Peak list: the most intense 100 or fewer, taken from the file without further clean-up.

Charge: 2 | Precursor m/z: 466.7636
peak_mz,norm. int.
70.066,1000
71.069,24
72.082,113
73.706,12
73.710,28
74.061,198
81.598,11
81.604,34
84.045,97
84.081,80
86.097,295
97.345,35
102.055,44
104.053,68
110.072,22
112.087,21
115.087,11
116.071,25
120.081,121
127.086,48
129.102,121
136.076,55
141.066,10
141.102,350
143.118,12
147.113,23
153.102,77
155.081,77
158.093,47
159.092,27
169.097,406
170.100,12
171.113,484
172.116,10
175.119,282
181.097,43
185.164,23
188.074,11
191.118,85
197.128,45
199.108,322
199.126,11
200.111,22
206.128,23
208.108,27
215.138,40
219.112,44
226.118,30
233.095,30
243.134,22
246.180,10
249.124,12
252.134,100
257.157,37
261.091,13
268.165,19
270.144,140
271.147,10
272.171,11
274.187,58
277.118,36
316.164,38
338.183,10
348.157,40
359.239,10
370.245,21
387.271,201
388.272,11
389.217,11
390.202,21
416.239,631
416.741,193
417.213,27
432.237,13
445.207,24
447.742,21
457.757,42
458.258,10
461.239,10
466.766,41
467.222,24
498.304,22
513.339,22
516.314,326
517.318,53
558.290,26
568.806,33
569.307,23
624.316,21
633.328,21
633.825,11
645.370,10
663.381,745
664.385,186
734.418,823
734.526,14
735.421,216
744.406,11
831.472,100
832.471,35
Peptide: TPAFELVR
Assignment confidence: 99%
Chemical formula: C43H69N11O12; Monoisotopic mass: 931.5127 Da; Error: -0.1 ppm; Share of listed intensity explained: 86%; Bonds covered: 7 of 7; Neutral mass: 931.513 Da; Residues whose order the peaks leave open: none
Peak annotations:
mz,ion
70.066,imm(P)
734.418,y6
663.381,y5
416.239,y7^2
171.113,a2
169.097,int. PA
141.102,int. PA-CO
516.314,y4
199.108,b2
86.097,imm(L/I)
175.119,y1
735.421,y6+i
387.271,y3
74.061,a1
416.741,y7^2+i
664.385,y5+i
270.144,b3
120.081,imm(F)
72.082,imm(V)
831.472,y7
252.134,b3-H2O
84.045,imm(E-H2O)
191.118,int. AF-CO
274.187,y2
517.318,y4+i
158.093,y1-NH3
102.055,imm(E)
219.112,int. AF
181.097,b2-H2O
457.757,precursor-H2O^2
466.766,precursor^2
215.138,int. EL-CO
348.157,int. AFE
316.164,int. PAF
277.118,int. FE
832.471,y7+i
417.213,b4
558.290,int. PAFEL
445.207,int. PAFE
71.069,imm(P)+i
243.134,int. EL
498.304,y4-H2O
200.111,b2+i
390.202,int. FEL
112.087,imm(R-NH3)
370.245,y3-NH3
249.124,int. FE-CO
170.100,int. PA+i
388.272,y3+i
389.217,a4
172.116,a2+i
458.258,precursor-H2O^2+i
645.370,y5-H2O
271.147,b3+i
461.239,int. AFEL

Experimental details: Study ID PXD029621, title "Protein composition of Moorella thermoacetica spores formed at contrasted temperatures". In terms of species, the sample is from Moorella thermoacetica ATCC 39073. Conditions of this sample: strain: ATCC 39073; material: spores; treatment: sporulation at 55 °C; medium: meat liver agar; extract: total spore protein extract. Enzyme: trypsin. The measurements used Exactive Plus as the mass spectrometer and HCD for fragmentation.